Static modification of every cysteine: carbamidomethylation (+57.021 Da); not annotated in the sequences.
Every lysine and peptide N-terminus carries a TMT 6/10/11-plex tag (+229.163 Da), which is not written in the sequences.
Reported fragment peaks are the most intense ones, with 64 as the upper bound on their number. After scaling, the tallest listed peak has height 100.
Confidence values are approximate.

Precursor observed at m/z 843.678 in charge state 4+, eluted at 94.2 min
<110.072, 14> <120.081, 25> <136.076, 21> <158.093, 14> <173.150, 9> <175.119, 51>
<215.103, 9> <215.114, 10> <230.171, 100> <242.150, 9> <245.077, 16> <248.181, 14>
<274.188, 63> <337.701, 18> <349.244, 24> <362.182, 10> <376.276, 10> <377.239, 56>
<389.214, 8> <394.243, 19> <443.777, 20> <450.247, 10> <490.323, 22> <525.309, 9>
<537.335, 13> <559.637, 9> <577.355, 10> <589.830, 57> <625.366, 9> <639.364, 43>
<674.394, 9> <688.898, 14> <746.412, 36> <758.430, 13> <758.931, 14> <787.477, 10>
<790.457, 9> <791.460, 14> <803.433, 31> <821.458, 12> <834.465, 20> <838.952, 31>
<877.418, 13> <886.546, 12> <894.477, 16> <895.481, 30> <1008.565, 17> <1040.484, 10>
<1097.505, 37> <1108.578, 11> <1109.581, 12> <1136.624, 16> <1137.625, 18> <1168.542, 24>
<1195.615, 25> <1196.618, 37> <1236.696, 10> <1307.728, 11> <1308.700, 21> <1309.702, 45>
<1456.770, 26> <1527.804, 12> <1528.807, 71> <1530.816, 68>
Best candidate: GLHHLVYEVVDNAVDEALAGYCNTIDVR
Estimated probability: 99%
Monoisotopic mass: 3370.6819 Da; Explained intensity: 50%; Residues the ladder does not order: G1-H3, V14-L18, C22-I25
Explained peaks: 175.12 [y1], 274.19 [y2], 389.21 [y3], 877.42 [y7], 1040.48 [y8], 1097.51 [y9], 1168.54 [y10], 537.34 [b3], 674.39 [b4], 337.70 [b4++], 787.48 [b5], 394.24 [b5++], 886.55 [b6], 443.78 [b6++], 525.31 [b7++], 589.83 [b8++], 639.36 [b9++], 688.90 [b10++], 746.41 [b11++], 803.43 [b12++], 838.95 [b13++], 559.64 [b13+++], 158.09 [y1-NH3], 215.10 [VD internal], 242.15 [LAG internal], 245.08 [DE internal], 110.07 [imm H], 136.08 [imm Y], 230.17 [tag ion]

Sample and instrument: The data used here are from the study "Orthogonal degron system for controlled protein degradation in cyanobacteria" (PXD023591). The sample comes from Synechococcus elongatus PCC 7942 = FACHB-805. Digestion: trypsin.